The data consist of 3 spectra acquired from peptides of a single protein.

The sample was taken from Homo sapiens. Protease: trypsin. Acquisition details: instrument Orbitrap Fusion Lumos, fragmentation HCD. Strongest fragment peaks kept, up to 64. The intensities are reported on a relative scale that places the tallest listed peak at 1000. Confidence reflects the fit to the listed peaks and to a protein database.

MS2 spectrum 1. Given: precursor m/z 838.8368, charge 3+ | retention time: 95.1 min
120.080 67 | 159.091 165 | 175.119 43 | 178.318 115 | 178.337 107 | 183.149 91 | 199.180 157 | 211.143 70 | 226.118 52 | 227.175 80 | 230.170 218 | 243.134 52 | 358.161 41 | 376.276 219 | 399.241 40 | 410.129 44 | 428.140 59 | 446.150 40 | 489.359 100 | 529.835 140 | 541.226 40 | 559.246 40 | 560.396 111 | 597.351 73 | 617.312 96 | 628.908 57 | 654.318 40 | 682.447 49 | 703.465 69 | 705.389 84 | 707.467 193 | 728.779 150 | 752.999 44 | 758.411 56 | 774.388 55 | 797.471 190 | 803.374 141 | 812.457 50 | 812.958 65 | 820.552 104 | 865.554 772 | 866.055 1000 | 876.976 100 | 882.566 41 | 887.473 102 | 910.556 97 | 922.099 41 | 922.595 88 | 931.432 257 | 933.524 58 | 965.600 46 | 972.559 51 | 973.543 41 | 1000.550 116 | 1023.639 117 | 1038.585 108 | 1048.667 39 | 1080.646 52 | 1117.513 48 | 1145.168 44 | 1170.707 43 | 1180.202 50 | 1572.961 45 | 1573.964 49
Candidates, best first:
1. ILEDNSIPQVK(tmt)DIIFAIK(tmt)	99%
Peaks accounted for: 376.276 y1; 489.359 y2; 560.396 y3; 707.467 y4; 820.552 y5; 1048.667 y7; 703.465 y8++; 752.999 y9++; 865.554 y11++; 922.099 y12++; 965.600 y13++; 227.175 b2; 654.318 b6-H2O; 199.180 a2; 358.161 int. LED; 446.150 int. EDNS; 682.447 int. PQVK(tmt); 797.471 int. PQVK(tmt)D; 910.556 int. PQVK(tmt)DI; 120.080 Imm-F; 230.170 whole tag; 866.055 y11++ isotope; 922.595 y12++ isotope

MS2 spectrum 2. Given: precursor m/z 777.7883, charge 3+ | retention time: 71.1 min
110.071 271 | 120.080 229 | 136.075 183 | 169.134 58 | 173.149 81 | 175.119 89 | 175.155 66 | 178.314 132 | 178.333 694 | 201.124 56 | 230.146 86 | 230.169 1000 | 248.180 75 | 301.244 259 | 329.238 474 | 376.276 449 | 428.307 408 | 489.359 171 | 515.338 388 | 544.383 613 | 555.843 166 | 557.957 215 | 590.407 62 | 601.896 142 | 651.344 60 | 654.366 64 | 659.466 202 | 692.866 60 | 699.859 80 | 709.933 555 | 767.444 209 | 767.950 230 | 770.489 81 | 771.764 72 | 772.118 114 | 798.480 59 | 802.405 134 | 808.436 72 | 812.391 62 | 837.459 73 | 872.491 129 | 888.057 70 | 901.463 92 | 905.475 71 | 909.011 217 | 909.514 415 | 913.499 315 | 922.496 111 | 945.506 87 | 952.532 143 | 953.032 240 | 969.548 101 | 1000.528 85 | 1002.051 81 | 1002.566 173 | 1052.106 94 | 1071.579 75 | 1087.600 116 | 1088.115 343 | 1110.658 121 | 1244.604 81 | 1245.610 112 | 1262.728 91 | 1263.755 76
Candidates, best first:
1. (tmt)-VVSPWN(deam)SEDAK(tmt)GLIK(tmt)	99%
Peaks accounted for: 376.276 y1; 489.359 y2; 659.466 y4; 544.383 y6++; 601.896 y7++; 709.933 y9++; 767.444 y10++; 909.011 y12++; 952.532 y13++; 329.238 b1; 428.307 b2; 515.338 b3; 798.480 b5; 913.499 b6; 1000.528 b7; 1244.604 b9; 969.548 b14-H2O++; 301.244 a1; 772.118 p-NH3+++; 230.169 whole tag; 767.950 y10++ isotope; 909.514 y12++ isotope; 953.032 y13++ isotope; 1245.610 b9 isotope

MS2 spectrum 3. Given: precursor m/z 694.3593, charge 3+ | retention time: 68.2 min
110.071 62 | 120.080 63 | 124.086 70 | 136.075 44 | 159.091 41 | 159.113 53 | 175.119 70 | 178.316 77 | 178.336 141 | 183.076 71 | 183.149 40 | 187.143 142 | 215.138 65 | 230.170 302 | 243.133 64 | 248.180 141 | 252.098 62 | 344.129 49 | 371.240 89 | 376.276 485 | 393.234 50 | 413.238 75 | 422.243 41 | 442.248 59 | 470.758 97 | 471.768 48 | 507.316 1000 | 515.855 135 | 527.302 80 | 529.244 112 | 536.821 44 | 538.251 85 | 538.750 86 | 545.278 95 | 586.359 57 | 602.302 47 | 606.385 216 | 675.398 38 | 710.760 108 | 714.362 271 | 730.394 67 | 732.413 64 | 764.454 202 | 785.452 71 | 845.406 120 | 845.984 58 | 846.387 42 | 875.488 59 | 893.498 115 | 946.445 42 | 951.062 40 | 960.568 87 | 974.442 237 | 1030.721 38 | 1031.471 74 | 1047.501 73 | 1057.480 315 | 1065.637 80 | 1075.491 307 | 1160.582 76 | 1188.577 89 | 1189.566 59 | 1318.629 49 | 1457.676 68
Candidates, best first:
1. TIRPMDMETIEASVMK(tmt)	99%
Peaks accounted for: 376.276 y1; 507.316 y2; 606.385 y3; 764.454 y5; 893.498 y6; 215.138 b2; 371.240 b3; 714.362 b6; 845.406 b7; 974.442 b8; 1075.491 b9; 538.251 b9++; 1188.577 b10; 875.488 y6-H2O; 1057.480 b9-H2O; 529.244 b9-H2O++; 1457.676 b13-H2O; 187.143 a2; 946.445 a8; 1047.501 a9; 1160.582 a10; 243.133 int. IE; 344.129 int. PMD; 230.170 whole tag; 538.750 b9++ isotope

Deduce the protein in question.
Pyruvate dehydrogenase E1 component subunit beta, mitochondrial (PDHB, P11177).

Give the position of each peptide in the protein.
VVSPWNSEDAKGLIK (174-188), TIRPMDMETIEASVMK (270-285), ILEDNSIPQVKDIIFAIK (337-354).

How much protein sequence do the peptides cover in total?
Covered residues: 49/359 (14%).